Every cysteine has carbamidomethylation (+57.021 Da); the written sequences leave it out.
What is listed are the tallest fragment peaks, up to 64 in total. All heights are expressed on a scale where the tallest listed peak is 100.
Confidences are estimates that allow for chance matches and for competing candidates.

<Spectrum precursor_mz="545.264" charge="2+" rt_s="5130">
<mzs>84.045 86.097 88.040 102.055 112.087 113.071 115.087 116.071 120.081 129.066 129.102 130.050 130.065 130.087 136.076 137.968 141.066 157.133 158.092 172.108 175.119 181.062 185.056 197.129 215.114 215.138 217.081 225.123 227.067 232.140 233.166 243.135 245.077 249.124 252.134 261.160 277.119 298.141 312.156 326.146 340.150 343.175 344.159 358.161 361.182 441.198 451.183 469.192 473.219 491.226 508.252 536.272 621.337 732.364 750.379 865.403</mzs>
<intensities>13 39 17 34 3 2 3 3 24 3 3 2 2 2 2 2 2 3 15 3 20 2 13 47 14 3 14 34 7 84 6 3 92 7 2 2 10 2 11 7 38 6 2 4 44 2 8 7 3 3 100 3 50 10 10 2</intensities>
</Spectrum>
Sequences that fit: {"[Gln->pyro-Glu]-QLDELFEGR": 0.99}
Modifications: cyclisation to pyroglutamate on the N-terminus
Chemical formula: C48H72N12O17
Share of listed intensity explained: 92%
Neutral mass: 1088.513 Da
Residues the ladder does not order: Q1-L2
Fragment annotation: 84.045 (a1), 86.097 (imm(L/I)), 88.040 (imm(D)), 102.055 (imm(E)), 112.087 (imm(R-NH3)), 120.081 (imm(F)), 158.092 (y1-NH3), 175.119 (y1), 197.129 (a2), 215.114 (y2-NH3), 215.138 (internal-EL-CO), 217.081 (internal-DE-CO), 225.123 (b2), 227.067 (internal-DE-H2O), 232.140 (y2), 233.166 (internal-LF-CO), 243.135 (internal-EL), 245.077 (internal-DE), 249.124 (internal-FE-CO), 261.160 (internal-LF), 277.119 (internal-FE), 312.156 (a3), 340.150 (b3), 343.175 (y3-H2O), 344.159 (y3-NH3), 358.161 (internal-LDE), 361.182 (y3), 441.198 (a4), 451.183 (b4-H2O), 469.192 (b4), 491.226 (y4-NH3), 508.252 (y4), 621.337 (y5), 732.364 (y6-H2O), 750.379 (y6), 865.403 (y7)

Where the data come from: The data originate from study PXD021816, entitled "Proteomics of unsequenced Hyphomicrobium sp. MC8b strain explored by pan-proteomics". The biological source of the sample is Hyphomicrobium sp. MC8b. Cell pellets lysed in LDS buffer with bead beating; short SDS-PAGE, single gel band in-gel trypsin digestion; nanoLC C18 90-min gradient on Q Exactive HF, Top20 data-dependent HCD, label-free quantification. Conditions of this sample: strain: MC8b; material: cells; medium: mineral minimal medium; time: exponential phase; genome: PRJEB40967. The peptides come from proteins digested with trypsin. MS instrument: Q Exactive HF.